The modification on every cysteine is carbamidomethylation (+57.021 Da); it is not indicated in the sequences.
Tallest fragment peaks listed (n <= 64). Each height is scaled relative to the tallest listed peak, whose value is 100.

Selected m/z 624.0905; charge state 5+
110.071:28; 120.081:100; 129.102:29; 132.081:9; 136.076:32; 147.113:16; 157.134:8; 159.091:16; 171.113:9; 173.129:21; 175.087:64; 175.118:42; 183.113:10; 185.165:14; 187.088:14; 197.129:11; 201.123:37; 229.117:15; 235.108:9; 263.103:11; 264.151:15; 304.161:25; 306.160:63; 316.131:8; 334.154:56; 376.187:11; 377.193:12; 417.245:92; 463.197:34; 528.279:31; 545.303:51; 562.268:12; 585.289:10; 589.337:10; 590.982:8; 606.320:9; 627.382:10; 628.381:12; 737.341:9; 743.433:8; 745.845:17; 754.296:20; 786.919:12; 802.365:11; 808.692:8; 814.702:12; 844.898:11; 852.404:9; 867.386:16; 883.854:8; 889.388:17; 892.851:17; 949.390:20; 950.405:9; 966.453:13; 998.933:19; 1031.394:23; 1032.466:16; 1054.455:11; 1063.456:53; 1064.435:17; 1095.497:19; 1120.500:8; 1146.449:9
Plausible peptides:
1. FWEVISDEHGIDPTGTYHGDSDLQLER, high
PTMs: none
Theoretical neutral mass: 3115.4159 Da
Precursor mass error: +0.1 ppm
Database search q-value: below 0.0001
Observed mass: 3115.416 Da
Peak assignments: imm. H = 110.07; imm. F = 120.08; imm. Y = 136.08; imm. W = 159.09; GI internal = 171.11; IS-CO internal = 173.13; y1 = 175.12; IS-H2O internal = 183.11; IS internal = 201.12; EV internal = 229.12; y4-H2O++ = 264.15; y2 = 304.16; a2 = 306.16; WE internal = 316.13; b2 = 334.15; y3 = 417.25; b3 = 463.20; y4-NH3 = 528.28; y4 = 545.30; b4 = 562.27; y10++ = 585.29; y13-NH3++ = 737.34; y13++ = 745.85; y22+++ = 814.70; y15++ = 844.90; y23+++ = 852.40; y20++ = 1120.50

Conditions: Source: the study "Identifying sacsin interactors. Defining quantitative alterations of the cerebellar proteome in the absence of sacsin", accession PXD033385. The study's record names Homo sapiens and Mus musculus. Sample conditions: strain: C57BL/6; material: cerebellum; genotype: Sacs knockout; extract: whole tissue lysate (8 M urea); method: Orbitrap Exploris 480. Peptides were produced with trypsin as the protease. Fragmentation technique: HCD.